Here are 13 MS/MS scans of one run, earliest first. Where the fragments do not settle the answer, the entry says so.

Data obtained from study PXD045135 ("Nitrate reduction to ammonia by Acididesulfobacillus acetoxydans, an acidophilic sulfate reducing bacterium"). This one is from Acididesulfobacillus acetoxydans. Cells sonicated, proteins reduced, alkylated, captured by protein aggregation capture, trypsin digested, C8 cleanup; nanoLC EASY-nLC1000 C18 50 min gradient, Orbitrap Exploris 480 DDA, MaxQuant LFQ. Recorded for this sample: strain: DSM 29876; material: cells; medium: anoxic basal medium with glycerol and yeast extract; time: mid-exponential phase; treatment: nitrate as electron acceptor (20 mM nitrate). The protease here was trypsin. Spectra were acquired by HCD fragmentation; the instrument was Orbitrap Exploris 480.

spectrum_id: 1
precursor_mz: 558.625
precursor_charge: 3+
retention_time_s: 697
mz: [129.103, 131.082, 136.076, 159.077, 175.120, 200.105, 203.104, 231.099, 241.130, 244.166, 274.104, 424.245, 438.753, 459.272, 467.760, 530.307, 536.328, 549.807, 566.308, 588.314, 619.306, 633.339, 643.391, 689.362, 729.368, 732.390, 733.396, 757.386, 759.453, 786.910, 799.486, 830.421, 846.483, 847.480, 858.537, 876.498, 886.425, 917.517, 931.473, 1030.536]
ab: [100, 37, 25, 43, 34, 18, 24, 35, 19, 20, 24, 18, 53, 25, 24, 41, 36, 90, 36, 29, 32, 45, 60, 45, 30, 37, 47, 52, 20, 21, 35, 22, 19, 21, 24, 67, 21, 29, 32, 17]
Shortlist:
1. TGDIEKVTTYGAHGPK: almost certain, 99%
Mods: none
Elemental formula: C73H116N20O25
Organism: Acididesulfobacillus acetoxydans
Measured neutral mass: 1672.853 Da
Fragment ions: 129.103 y1-H2O; 131.082 a2; 136.076 immonium Y; 159.077 b2; 244.166 y2; 274.104 b3; 566.308 y6; 729.368 y7; 786.910 y15++; 830.421 y8; 931.473 y9; 1030.536 y10

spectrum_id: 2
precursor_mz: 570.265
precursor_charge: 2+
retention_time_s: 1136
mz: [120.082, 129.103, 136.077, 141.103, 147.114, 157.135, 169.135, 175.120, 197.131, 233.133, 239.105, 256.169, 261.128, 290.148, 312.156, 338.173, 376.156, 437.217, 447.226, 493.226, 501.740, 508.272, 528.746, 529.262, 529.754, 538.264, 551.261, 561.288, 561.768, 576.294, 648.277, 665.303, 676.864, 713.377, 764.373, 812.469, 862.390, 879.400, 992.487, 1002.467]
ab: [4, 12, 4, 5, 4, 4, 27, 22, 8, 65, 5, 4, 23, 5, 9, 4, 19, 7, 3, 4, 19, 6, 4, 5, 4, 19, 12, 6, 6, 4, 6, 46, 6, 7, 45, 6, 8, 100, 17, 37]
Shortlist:
1. M(ox)LDVNNFDR: almost certain, 99%
Mods: oxidation on M1
Elemental formula: C47H74N14O17S
Organism: Acididesulfobacillus acetoxydans
Measured neutral mass: 1138.515 Da
Fragment ions: 120.082 immonium F; 175.120 y1; 197.131 b2-CH4SO; 233.133 a2; 261.128 b2; 290.148 y2; 312.156 b3-CH4SO; 376.156 b3; 437.217 y3; 538.264 prec-CH4SO++; 551.261 y4; 648.277 y5-NH3; 665.303 y5; 764.373 y6; 879.400 y7; 992.487 y8

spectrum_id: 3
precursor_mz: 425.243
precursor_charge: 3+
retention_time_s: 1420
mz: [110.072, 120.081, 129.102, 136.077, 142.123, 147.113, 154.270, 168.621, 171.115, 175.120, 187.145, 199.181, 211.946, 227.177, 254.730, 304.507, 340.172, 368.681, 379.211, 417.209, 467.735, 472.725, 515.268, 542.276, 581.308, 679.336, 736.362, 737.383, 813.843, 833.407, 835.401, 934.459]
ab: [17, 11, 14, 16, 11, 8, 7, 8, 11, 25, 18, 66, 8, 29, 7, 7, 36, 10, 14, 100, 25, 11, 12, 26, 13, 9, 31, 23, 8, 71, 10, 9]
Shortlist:
1. IILTPGHYGFR: almost certain, 99%
Mods: none
Elemental formula: C61H92N16O14
Organism: Acididesulfobacillus acetoxydans
Measured neutral mass: 1272.707 Da
Fragment ions: 110.072 immonium H; 120.081 immonium F; 136.077 immonium Y; 175.120 y1; 199.181 a2; 227.177 b2; 340.172 y5++; 368.681 y6++; 379.211 y3; 417.209 y7++; 467.735 y8++; 515.268 y9-H2O++; 542.276 y4; 679.336 y5; 736.362 y6; 833.407 y7; 934.459 y8

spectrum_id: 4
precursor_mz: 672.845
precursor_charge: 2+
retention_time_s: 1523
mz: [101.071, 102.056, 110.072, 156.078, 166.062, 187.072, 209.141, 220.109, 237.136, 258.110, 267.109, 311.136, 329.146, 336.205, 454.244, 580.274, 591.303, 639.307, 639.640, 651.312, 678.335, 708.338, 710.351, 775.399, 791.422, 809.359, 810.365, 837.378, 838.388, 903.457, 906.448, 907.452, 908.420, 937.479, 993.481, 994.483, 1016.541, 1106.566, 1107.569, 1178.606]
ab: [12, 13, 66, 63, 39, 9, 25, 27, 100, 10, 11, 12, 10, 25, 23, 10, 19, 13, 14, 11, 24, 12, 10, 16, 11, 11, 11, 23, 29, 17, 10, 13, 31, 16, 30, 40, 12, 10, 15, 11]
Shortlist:
1. EAQLQDALDSVR: highly likely, 90%
Mods: none
Elemental formula: C55H93N17O22
Organism: Acididesulfobacillus acetoxydans
Measured neutral mass: 1343.675 Da
Fragment ions: 101.071 immonium Q; 102.056 a1; 311.136 b3-H2O; 329.146 b3; 775.399 y7; 903.457 y8; 1016.541 y9
Further peaks fit a co-eluting peptide: VHVDEAGEALSDISHGIQH/3 at m/z 672.00, with 156.078 y1; 237.136 b2; 336.205 b3; 454.244 y4; 580.274 b5; 591.303 y5; 651.312 b6; 678.335 y6; 791.422 y7; 837.378 b8; 906.448 y8; 993.481 y9; 1106.566 y10

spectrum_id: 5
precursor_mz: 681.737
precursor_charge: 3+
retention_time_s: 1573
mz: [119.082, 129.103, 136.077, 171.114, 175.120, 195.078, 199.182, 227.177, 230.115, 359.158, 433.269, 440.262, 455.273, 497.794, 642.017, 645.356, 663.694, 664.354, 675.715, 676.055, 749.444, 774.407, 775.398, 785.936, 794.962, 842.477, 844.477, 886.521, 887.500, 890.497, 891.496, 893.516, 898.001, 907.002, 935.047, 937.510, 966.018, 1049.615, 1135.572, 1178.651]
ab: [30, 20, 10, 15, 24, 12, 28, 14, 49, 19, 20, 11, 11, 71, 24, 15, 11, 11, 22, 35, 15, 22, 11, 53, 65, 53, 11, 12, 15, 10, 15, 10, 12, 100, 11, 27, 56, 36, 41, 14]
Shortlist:
1. LGAGRPLGLVDEVGRLPAPR: highly likely, 90%
Mods: none
Elemental formula: C90H155N29O25
Organism: Acididesulfobacillus acetoxydans
Measured neutral mass: 2042.189 Da
Fragment ions: 171.114 b2; 175.120 y1; 433.269 y8++; 440.262 y4; 455.273 b5; 497.794 y9++; 676.055 prec-NH3+++; 749.444 y7-NH3; 794.962 y15++; 842.477 b17-NH3++; 886.521 b18++; 935.047 b19++; 1049.615 b11; 1178.651 b12

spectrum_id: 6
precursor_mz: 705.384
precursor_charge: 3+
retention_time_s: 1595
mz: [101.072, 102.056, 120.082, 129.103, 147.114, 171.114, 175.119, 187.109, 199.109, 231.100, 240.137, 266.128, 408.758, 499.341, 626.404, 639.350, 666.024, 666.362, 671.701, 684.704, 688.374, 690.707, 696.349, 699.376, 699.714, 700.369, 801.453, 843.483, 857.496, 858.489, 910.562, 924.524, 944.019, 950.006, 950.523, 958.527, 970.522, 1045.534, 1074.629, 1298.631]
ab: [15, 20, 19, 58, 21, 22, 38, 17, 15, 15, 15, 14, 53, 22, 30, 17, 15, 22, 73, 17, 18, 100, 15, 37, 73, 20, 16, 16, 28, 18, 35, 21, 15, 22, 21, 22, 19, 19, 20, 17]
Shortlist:
1. TPTEEIERLNDSLVSVRR: about even, 60%
2. none of these: about even, 40%
Measured neutral mass: 2113.130 Da
Fragment ions: 102.056 immonium E; 171.114 a2; 175.119 y1; 199.109 b2; 408.758 y7++; 639.350 y16+++; 671.701 y17+++; 699.376 prec-H2O+++; 699.714 prec-NH3+++; 843.483 y14++; 950.006 y16-NH3++; 958.527 y16++; 970.522 b17++; 1298.631 b11

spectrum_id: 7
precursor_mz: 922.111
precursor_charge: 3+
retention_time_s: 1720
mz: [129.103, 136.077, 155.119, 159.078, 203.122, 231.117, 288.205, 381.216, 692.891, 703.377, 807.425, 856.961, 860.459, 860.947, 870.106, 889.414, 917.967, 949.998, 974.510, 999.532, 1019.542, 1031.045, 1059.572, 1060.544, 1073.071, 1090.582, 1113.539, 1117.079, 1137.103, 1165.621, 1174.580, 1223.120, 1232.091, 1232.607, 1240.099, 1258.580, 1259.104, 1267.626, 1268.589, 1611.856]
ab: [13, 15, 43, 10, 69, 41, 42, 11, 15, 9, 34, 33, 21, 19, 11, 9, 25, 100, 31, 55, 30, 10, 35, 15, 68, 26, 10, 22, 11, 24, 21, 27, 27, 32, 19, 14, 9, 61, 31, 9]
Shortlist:
1. VMADDDGLIDANGHHIAPALELDAYK: highly likely, 90%
Mods: none
Elemental formula: C120H186N32O41S
Organism: Acididesulfobacillus acetoxydans
Measured neutral mass: 2763.311 Da
Fragment ions: 129.103 y1-H2O; 136.077 immonium Y; 203.122 a2; 231.117 b2; 381.216 y3; 860.459 y16++; 917.967 y17++; 974.510 y18++; 1019.542 y9; 1031.045 y19++; 1059.572 y20++; 1090.582 y10; 1117.079 y21++; 1174.580 y22++; 1223.120 y23-H2O++; 1232.091 y23++; 1259.104 y24-NH3++; 1267.626 y24++

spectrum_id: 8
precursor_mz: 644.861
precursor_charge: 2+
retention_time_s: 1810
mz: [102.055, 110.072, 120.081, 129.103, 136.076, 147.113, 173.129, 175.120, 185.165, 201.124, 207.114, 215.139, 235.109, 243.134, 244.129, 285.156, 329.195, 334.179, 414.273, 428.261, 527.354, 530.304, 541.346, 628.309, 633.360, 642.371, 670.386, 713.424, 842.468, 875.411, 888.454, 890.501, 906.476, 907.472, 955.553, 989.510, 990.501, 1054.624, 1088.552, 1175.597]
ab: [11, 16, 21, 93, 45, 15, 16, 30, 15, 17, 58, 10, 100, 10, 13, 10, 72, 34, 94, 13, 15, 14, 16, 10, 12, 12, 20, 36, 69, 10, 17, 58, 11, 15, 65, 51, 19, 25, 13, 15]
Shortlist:
1. AYVLEADIPGIK: almost certain, 99%
Mods: none
Elemental formula: C60H97N13O18
Organism: Acididesulfobacillus acetoxydans
Measured neutral mass: 1287.707 Da
Fragment ions: 102.055 immonium E; 129.103 y1-H2O; 136.076 immonium Y; 147.113 y1; 207.114 a2; 215.139 int. LE-CO; 235.109 b2; 243.134 int. LE; 334.179 b3; 414.273 y4; 527.354 y5; 713.424 y7; 842.468 y8; 955.553 y9; 1054.624 y10

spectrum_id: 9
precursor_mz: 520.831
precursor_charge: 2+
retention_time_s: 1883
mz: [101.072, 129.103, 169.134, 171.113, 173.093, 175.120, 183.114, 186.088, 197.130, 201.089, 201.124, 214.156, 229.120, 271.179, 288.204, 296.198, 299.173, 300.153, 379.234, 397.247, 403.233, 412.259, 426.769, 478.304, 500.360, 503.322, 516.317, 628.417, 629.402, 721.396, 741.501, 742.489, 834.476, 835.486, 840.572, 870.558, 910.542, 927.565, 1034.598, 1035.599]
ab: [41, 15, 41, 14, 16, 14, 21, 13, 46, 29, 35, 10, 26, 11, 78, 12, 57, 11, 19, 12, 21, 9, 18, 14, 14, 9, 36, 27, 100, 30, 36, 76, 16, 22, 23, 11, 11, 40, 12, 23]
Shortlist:
1. LGQILLDLR: almost certain, 99%
Mods: none
Elemental formula: C47H85N13O13
Measured neutral mass: 1039.647 Da
Fragment ions: 101.072 immonium Q; 171.113 b2; 175.120 y1; 186.088 int. GQ; 271.179 a3; 288.204 y2; 299.173 b3; 403.233 y3; 412.259 b4; 426.769 y7-H2O++; 516.317 y4; 629.402 y5; 742.489 y6; 910.542 y8-NH3; 927.565 y8
Further peaks fit a co-eluting peptide: LDPVVTVISMDKLK/3 at m/z 519.97, with 229.120 b2; 503.322 y4; 721.396 y6; 834.476 y7; 1034.598 y9

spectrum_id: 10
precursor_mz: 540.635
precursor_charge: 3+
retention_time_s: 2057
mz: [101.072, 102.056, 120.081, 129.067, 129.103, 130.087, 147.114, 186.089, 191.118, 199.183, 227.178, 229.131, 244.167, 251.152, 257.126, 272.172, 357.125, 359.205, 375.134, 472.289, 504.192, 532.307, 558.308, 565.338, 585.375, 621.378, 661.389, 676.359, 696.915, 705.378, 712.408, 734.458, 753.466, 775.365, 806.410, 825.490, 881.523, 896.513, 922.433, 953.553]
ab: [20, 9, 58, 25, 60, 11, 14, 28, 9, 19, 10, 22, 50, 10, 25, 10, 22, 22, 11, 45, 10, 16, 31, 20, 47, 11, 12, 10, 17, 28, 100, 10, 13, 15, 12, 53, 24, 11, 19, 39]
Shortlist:
1. TKPFDADFLLLSPR: highly likely, 90%
Mods: none
Elemental formula: C76H118N18O21
Organism: Acididesulfobacillus acetoxydans
Measured neutral mass: 1618.883 Da
Fragment ions: 120.081 immonium F; 272.172 y2; 359.205 y3; 472.289 y4; 585.375 y5; 775.365 b7; 922.433 b8
Further peaks fit a co-eluting peptide: GAGAIFTFGLK/2 at m/z 541.31, with 129.067 b2; 147.114 y1; 186.089 b3; 257.126 b4; 565.338 y5; 712.408 y6; 825.490 y7; 953.553 y9

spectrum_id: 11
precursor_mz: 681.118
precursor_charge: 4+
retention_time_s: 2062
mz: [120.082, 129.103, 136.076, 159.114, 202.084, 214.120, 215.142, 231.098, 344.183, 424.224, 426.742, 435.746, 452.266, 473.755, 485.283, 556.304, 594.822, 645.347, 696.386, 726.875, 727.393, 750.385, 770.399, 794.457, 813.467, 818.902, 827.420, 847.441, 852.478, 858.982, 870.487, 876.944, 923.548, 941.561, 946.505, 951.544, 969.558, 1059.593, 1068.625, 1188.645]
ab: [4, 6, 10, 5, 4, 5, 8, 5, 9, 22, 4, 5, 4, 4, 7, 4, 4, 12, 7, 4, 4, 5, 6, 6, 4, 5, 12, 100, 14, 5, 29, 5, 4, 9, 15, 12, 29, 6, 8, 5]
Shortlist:
1. EIARPFVGVVNSYTELVPGHMHLR: almost certain, 99%
Mods: none
Elemental formula: C123H193N35O33S
Measured neutral mass: 2720.443 Da
Fragment ions: 120.082 immonium F; 136.076 immonium Y; 202.084 int. NS; 214.120 int. VN; 215.142 a2; 231.098 int. TE; 344.183 int. TEL; 424.224 y7++; 426.742 b8-H2O++; 435.746 b8++; 452.266 b4-H2O; 473.755 y8++; 485.283 b9++; 556.304 y4; 594.822 y10++; 645.347 y11++; 696.386 b6-H2O; 726.875 y12++; 750.385 y6; 770.399 y13++; 813.467 b7; 818.902 y14-NH3++; 827.420 y14++; 847.441 y7; 852.478 b8-H2O; 870.487 b8; 876.944 y15++; 941.561 a9; 946.505 y8; 951.544 b9-H2O; 969.558 b9; 1059.593 y9; 1068.625 b10; 1188.645 y10

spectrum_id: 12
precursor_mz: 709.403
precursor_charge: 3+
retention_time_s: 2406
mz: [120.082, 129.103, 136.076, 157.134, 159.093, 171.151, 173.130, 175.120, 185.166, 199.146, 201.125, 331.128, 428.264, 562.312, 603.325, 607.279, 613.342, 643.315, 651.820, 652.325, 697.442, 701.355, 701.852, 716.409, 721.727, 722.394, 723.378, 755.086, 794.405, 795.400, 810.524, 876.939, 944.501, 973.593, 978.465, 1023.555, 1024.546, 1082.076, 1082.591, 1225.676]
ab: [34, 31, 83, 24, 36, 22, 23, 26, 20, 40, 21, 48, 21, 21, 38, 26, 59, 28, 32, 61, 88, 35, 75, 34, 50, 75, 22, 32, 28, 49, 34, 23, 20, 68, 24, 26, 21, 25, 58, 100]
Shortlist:
1. VVLSNAFGIPALAVDTHVFR: about even, 60%
2. none of these: about even, 40%
Measured neutral mass: 2125.187 Da
Fragment ions: 120.082 immonium F; 171.151 a2; 175.120 y1; 199.146 b2; 613.342 y11++; 944.501 y8; 1225.676 y11

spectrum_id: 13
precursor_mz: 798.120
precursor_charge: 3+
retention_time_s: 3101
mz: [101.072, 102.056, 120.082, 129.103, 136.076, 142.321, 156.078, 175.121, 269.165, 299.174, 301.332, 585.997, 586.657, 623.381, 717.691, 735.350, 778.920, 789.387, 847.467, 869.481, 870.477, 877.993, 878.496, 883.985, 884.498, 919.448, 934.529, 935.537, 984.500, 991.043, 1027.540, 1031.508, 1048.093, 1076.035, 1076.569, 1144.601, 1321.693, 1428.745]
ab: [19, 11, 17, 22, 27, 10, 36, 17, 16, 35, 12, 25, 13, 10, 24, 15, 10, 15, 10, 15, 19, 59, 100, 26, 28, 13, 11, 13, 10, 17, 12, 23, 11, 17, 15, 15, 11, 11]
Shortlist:
1. IGQIDVPLKGVQILEDYLEIH: highly likely, 90%
Mods: none
Elemental formula: C110H178N26O33
Organism: Acididesulfobacillus acetoxydans
Measured neutral mass: 2391.338 Da
Fragment ions: 101.072 immonium Q; 102.056 immonium E; 136.076 immonium Y; 156.078 y1; 269.165 y2; 299.174 b3; 778.920 y13++; 789.387 y6; 883.985 y15++; 991.043 y17++; 1031.508 y8; 1144.601 y9; 1428.745 y12